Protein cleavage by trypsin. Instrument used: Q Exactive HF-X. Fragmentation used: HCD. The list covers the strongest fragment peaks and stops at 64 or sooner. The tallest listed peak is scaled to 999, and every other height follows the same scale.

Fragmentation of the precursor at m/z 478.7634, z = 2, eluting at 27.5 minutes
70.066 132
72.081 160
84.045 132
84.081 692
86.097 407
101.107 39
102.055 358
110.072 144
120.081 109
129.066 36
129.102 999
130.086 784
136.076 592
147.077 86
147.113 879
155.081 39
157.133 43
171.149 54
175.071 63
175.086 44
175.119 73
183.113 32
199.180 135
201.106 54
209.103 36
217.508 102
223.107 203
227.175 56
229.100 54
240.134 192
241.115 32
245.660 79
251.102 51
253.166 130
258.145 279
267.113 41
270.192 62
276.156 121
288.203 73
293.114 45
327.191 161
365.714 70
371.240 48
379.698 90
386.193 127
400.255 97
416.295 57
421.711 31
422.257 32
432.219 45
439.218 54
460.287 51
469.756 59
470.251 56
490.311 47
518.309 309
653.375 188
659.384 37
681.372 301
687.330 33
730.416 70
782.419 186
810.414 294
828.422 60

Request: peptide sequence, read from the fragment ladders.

The precursor's neutral mass is 955.512 Da, given m/z 478.7634 and charge 2+.

Starting from water plus a proton (19.018), the y series reads from the C-terminus:
y1 147.113: +128.095 = K
y2 276.156: +129.043 = E
y3 439.218: +163.062 = Y
y5 687.330: +248.112 = maybe F + T; order not shown
Step from the last y ion to MH+: 269.19 = maybe L/I + R; order not shown

b series, read from the N-terminus, starting from a proton (1.007):
b2 270.192: +269.185 = maybe L/I + R; order not shown
b3 371.240: +101.048 = T
b4 518.309: +147.069 = F
b5 681.372: +163.063 = Y
b6 810.414: +129.042 = E
Step from the final b ion to the whole peptide (MH+ - H2O): 128.09 = K

So far the sequence reads {269.185}TFYEK, with masses in place of the unread parts.

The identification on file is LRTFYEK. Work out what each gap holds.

Gap 269.185 -> LR (269.185)
The whole peptide comes to 955.513 Da, against 955.512 measured.

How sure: 0.98
Annotated peaks: imm(E-18) at 84.05, imm(K-17) at 84.08, imm(L/I) at 86.10, imm(K) at 101.11, imm(E) at 102.06, imm(F) at 120.08, y_1-18 at 129.10, y_1-17 at 130.09, imm(Y) at 136.08, y_1 at 147.11, b_2-17 at 253.17, y_2-18 at 258.15, b_2 at 270.19, y_2 at 276.16, internal-YE at 293.11, b_3 at 371.24, y_3 at 439.22, precursor-18^2 at 469.76, precursor-17^2 at 470.25, a_4 at 490.31, b_4 at 518.31, a_5 at 653.38, b_5 at 681.37, y_5 at 687.33, a_6 at 782.42, b_6 at 810.41